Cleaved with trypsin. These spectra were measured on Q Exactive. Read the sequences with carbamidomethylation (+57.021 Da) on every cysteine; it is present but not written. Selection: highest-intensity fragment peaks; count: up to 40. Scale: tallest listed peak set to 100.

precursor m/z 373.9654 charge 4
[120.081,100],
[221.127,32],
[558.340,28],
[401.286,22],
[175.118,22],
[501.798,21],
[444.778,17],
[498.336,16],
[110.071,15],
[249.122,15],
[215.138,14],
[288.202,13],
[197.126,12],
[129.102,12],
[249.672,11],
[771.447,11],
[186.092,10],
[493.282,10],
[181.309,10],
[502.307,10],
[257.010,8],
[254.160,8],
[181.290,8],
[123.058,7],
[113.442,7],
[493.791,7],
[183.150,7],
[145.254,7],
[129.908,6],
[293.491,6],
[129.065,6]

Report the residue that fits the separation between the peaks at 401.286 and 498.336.
The separation is 97.050, consistent with proline (P) at residue mass 97.053.

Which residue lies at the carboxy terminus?
Arginine (R)

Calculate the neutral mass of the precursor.
Neutral mass: 1491.832 Da; formula: (m/z − 1.00728) × 4.

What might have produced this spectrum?
TFEINPRHPLIR
Match probability: 99%

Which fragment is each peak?
110.071 -> imm(H); 120.081 -> imm(F); 175.118 -> y1; 221.127 -> a2; 249.122 -> b2; 249.672 -> y4^2; 254.160 -> int(PR); 288.202 -> y2; 401.286 -> y3; 444.778 -> y7^2; 493.282 -> y8-NH3^2; 498.336 -> y4; 501.798 -> y8^2; 558.340 -> y9^2

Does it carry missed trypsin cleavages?
Missed after R7; count 1.

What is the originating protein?
Endoplasmin (Hsp90b1, P08113), residues 684 to 695.